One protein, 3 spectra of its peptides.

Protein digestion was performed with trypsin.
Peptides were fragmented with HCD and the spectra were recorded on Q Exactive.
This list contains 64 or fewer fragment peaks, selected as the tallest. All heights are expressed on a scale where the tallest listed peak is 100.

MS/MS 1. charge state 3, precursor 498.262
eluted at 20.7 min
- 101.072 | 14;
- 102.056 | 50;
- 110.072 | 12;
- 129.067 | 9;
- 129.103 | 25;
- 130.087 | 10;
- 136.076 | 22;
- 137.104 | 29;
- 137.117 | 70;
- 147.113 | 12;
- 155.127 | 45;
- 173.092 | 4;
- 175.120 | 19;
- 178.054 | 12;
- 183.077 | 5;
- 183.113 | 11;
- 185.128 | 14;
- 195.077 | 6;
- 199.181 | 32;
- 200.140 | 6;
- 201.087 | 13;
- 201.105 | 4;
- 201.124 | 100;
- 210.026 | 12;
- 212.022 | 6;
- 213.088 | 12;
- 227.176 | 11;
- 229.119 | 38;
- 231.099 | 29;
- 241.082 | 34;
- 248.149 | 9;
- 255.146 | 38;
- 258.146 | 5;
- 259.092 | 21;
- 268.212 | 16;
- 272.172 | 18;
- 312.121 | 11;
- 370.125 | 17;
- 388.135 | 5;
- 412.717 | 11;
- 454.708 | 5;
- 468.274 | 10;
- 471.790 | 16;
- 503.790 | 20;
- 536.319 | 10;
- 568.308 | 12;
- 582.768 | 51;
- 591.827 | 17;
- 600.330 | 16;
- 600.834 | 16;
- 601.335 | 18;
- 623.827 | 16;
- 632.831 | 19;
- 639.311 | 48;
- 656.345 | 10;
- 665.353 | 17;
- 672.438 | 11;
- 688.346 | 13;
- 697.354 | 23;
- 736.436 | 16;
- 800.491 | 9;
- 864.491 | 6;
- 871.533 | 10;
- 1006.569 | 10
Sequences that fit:
1) VEEEAAQK[+8.0142]NM[+15.9949]ALK[+8.0142], probability 99%
Peak labels:
101.07	imm(Q)
102.06	imm(E)
137.12	y1-H2O
155.13	y1
201.12	a2
229.12	b2
268.21	y2
370.13	int(EEE-H2O)
388.14	int(EEE)
468.27	y8++
471.79	y9-CH4SO++
503.79	y9++
568.31	y10++
600.33	y5
600.83	y11-CH4SO++
601.34	y11-CH4SO++ iso1
623.83	y11-H2O++
632.83	y11++
665.35	y12-CH4SO++
672.44	y6-CH4SO
688.35	y12-H2O++
697.35	y12++
736.44	y6
864.49	y7
871.53	y8-CH4SO
1006.57	y9

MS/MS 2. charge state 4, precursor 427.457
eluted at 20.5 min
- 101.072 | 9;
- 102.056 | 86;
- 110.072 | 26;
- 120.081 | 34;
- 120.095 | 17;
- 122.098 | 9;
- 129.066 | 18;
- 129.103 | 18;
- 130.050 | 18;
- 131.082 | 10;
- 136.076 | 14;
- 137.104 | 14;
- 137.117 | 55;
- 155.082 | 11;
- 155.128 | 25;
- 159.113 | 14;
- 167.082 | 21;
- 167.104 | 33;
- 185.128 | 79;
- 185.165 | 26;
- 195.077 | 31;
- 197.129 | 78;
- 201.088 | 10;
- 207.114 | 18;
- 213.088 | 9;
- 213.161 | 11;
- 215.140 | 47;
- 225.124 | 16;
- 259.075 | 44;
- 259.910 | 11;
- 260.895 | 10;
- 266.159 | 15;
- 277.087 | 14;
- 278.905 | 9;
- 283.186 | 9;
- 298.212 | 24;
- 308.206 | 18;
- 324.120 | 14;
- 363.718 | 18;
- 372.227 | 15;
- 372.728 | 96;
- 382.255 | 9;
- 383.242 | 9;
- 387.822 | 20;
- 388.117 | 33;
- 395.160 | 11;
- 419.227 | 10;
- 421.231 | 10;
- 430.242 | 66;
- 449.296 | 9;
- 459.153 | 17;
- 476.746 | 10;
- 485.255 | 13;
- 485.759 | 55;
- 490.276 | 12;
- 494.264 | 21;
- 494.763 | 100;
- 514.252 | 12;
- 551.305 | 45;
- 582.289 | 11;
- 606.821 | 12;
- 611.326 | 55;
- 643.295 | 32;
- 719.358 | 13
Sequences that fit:
1) EM[+15.9949]EAELEDER[+10.0083]K[+8.0142]QR[+10.0083], probability 99%
Peak labels:
101.07	imm(Q)
102.06	a1
185.13	y1
201.09	int(EA)
213.09	b2-CH4SO
259.08	b2-H2O
277.09	b2
308.21	y4++
363.72	y5-H2O++
372.73	y5++
388.12	b3-H2O
430.24	y6++
449.30	y3
459.15	b4-H2O
485.76	y7-H2O++
494.76	y7++
551.31	y8++
606.82	y9-H2O++

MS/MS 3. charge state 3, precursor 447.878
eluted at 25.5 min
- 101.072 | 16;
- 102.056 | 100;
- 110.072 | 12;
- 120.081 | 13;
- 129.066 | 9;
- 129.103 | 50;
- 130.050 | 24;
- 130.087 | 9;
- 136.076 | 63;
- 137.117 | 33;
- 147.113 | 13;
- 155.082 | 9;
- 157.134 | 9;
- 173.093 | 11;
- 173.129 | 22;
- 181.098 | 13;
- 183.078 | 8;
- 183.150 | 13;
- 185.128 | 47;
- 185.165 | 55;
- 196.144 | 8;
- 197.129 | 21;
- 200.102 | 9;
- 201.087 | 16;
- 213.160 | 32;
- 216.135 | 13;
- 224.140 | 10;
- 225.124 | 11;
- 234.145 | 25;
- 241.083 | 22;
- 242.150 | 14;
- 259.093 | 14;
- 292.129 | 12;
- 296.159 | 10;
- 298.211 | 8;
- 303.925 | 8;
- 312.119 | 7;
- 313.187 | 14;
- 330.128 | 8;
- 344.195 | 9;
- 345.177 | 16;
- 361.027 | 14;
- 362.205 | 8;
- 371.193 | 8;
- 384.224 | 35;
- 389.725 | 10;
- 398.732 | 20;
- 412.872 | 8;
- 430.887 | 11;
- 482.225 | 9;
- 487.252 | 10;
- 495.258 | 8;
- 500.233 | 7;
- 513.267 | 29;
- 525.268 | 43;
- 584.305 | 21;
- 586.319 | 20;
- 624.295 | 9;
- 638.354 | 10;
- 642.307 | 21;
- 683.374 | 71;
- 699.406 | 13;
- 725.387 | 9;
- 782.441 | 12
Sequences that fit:
1) QLEEAEEEAQR[+10.0083], probability 99%
Peak labels:
101.07	a1
102.06	imm(E)
185.13	y1
224.14	b2-H2O
225.12	b2-NH3
242.15	b2
296.16	y2-NH3
312.12	int(EEA-H2O)
313.19	y2
330.13	int(EEA)
371.19	b3
384.22	y3
482.23	b4-H2O
495.26	y4-H2O
500.23	b4
513.27	y4
624.30	y5-H2O
642.31	y5

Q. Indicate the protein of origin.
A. Myosin-9 (MYH9, P35579, Homo sapiens).